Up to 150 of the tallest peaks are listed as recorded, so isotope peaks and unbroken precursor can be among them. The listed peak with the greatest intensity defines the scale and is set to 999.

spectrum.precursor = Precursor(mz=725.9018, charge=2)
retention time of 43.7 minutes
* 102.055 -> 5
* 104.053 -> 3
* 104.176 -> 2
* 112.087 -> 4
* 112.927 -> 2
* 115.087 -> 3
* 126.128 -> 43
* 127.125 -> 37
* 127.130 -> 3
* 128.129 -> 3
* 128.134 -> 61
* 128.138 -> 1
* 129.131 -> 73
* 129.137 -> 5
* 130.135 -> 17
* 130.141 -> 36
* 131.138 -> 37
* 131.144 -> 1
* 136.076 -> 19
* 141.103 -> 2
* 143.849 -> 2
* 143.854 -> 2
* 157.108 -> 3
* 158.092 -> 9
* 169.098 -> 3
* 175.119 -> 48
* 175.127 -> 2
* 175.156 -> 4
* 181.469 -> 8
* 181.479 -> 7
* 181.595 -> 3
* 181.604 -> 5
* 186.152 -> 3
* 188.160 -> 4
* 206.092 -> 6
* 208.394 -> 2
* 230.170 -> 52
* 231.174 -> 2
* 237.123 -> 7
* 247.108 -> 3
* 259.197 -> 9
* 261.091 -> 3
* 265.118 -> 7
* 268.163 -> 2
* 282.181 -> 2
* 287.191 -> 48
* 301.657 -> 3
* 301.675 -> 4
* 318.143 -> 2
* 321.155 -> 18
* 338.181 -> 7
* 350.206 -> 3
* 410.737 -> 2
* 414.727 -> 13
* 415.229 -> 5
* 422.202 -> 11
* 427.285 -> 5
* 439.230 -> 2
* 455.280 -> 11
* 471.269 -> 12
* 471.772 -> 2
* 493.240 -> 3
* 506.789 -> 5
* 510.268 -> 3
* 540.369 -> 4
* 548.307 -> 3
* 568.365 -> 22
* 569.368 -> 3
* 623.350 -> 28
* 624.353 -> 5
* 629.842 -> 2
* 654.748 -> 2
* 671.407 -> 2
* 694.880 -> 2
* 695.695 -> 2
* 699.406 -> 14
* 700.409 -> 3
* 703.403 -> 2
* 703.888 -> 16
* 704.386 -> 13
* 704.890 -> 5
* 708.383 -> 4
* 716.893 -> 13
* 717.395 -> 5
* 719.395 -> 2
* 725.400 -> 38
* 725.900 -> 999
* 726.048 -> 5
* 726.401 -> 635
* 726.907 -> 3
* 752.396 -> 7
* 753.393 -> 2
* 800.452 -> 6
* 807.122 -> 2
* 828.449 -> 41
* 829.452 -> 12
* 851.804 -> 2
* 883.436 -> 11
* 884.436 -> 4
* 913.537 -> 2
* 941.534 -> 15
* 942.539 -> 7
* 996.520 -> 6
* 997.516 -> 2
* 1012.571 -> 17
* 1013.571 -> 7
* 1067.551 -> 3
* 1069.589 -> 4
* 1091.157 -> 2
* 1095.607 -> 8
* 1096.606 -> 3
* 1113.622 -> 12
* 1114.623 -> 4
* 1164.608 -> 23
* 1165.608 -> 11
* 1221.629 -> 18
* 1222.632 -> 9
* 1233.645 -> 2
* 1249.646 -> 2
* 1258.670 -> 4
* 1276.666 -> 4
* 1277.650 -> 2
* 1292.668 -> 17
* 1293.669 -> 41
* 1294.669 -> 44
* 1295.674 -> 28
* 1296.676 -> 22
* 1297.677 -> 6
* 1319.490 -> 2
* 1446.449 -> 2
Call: (+229.16)-GPALMELATYR
Confidence: near certain
Modified residues: a TMT 6/10/11-plex tag on the N-terminus | Molecular formula: C62[13C]4H108N15[15N]O18S | Precursor mass error: +2.6 ppm | Share of listed intensity explained: 86% | Cleavages seen: 10 of 10 | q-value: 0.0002 | Precursor neutral mass: 1449.789 Da | Residues whose order the peaks leave open: none
Peak identities:
102.055 → imm E
104.053 → imm M
112.087 → imm R-NH3
126.128 → tag reporter
127.125 → tag reporter
127.130 → tag reporter
128.129 → tag reporter
128.134 → tag reporter
128.138 → tag reporter
129.131 → tag reporter
129.137 → tag reporter
130.135 → tag reporter
130.141 → tag reporter
131.138 → tag reporter
131.144 → tag reporter
136.076 → imm Y
141.103 → internal PA-CO
157.108 → y1-H2O
158.092 → y1-NH3
169.098 → internal PA
175.119 → y1
230.170 → tag ion
231.174 → tag ion isotope
237.123 → internal TY-CO
247.108 → internal TY-H2O
259.197 → a1
261.091 → internal ME
265.118 → internal TY
282.181 → internal PAL
287.191 → b1
321.155 → y2-NH3
338.181 → y2
422.202 → y3-NH3
427.285 → a3
439.230 → y3
455.280 → b3
493.240 → y4-NH3
510.268 → y4
540.369 → a4
568.365 → b4
569.368 → b4 isotope
623.350 → y5
624.353 → y5 isotope
671.407 → a5
699.406 → b5
700.409 → b5 isotope
716.893 → parent-H2O²⁺
717.395 → parent-H2O²⁺ isotope
725.900 → parent²⁺
726.401 → parent²⁺ isotope
726.907 → parent²⁺ 2nd isotope
752.396 → y6
753.393 → y6 isotope
800.452 → a6
828.449 → b6
829.452 → b6 isotope
883.436 → y7
884.436 → y7 isotope
913.537 → a7
941.534 → b7
942.539 → b7 isotope
996.520 → y8
997.516 → y8 isotope
1012.571 → b8
1013.571 → b8 isotope
1067.551 → y9
1095.607 → b9-H2O
1096.606 → b9-H2O isotope
1113.622 → b9
1114.623 → b9 isotope
1164.608 → y10
1165.608 → y10 isotope
1258.670 → b10-H2O
1276.666 → b10

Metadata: The sample derives from Oceanidesulfovibrio marinus. Sample conditions: run type: fraction series; strain: CS1; material: cells. The proteins underwent trypsin digestion. The measurements used Q Exactive Plus as the mass spectrometer and HCD for fragmentation.